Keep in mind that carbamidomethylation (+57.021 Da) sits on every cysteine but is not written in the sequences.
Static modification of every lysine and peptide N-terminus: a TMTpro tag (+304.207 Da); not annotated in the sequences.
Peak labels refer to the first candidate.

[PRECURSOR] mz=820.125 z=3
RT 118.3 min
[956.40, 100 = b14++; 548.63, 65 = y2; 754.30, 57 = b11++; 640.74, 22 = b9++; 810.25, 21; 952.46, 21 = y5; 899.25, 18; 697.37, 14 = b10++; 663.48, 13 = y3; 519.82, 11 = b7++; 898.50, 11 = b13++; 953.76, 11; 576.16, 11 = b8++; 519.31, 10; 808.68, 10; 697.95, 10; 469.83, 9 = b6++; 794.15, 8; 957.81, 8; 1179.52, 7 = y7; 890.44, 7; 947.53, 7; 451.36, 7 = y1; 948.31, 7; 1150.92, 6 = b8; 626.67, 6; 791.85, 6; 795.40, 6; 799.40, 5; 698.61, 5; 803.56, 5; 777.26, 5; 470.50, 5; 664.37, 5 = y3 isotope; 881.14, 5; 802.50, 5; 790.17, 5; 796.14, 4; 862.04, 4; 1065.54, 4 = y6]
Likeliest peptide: AHLLAQVIENLECDPK
Est. probability: 99%
Elemental formula: C96[13C]14H182N24[15N]4O32S; Backbone bonds with an ion: 9 of 15; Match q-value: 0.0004; Protein: m7GpppX diphosphatase (Dcps, Q9DAR7); Position in protein: 294-309; Species: Mus musculus; Observed mass: 2457.353 Da

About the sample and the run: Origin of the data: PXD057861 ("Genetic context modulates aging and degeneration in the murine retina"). The sample derives from Mus musculus. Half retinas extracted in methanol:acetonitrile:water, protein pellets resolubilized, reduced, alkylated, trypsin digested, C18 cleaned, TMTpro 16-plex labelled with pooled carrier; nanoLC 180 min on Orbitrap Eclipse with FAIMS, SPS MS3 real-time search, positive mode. Recorded for this sample: material: retina; mixed conditions: nine mouse strains at 4, 12 and 18 months, both sexes, plus pooled carrier channel. enzyme=trypsin. The measurements used Orbitrap Eclipse as the mass spectrometer and CID for fragmentation. Low-resolution MS/MS; allow 0.5 m/z on fragment masses.